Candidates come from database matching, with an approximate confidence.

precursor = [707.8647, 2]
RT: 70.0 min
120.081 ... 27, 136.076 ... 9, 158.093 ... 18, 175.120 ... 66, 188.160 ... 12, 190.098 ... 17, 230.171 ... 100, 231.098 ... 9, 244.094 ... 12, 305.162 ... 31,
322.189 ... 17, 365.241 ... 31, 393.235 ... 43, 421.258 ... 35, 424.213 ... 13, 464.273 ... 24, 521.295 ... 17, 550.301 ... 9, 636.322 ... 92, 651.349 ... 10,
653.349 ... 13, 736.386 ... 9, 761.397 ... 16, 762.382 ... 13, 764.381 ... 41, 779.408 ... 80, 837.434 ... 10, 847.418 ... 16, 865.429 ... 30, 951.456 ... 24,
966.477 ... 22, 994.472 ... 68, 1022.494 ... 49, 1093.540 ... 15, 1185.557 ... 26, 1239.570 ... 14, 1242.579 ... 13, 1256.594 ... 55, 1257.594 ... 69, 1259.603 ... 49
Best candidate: [TMT6plex]-YAGDQTEVFR (prob. 99%)
Modified residues: a TMT 6/10/11-plex tag on the N-terminus
Explained intensity: 77%
Cleavages seen: 9 of 9
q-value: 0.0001
Protein match: Rubrerythrin (Dhaf_0382, B8G1S6)
Location: 66-75
Protein's organism: Desulfitobacterium hafniense
Neutral mass: 1413.715 Da
Marked peaks: 230.171 is cleaved tag, 636.322 is b4, 779.408 is y6, 994.472 is b7, 175.120 is y1, 1022.494 is y9, 393.235 is b1, 764.381 is b5, 421.258 is y3, 365.241 is a1, 305.162 is y2-NH3, 865.429 is b6, 120.081 is immonium F, 464.273 is b2, 951.456 is y8, 966.477 is a7, 158.093 is y1-NH3, 521.295 is b3, 322.189 is y2, 847.418 is b6-H2O, 761.397 is y6-H2O, 1093.540 is b8, 762.382 is y6-NH3, 244.094 is int(DQ), 651.349 is y5, 837.434 is a6, 736.386 is a5, 231.098 is int(TE), 136.076 is immonium Y, 550.301 is y4

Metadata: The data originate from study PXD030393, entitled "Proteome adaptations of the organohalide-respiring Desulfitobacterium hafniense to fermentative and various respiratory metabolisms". The sample material stems from Desulfitobacterium hafniense DCB-2. Sample conditions: strain: DCB-2; material: cells; extract: OFF-Gel peptide fraction; fraction: 01. Peptides were produced with trypsin as the protease. MS2 spectra: HCD, acquired on Orbitrap Fusion Lumos.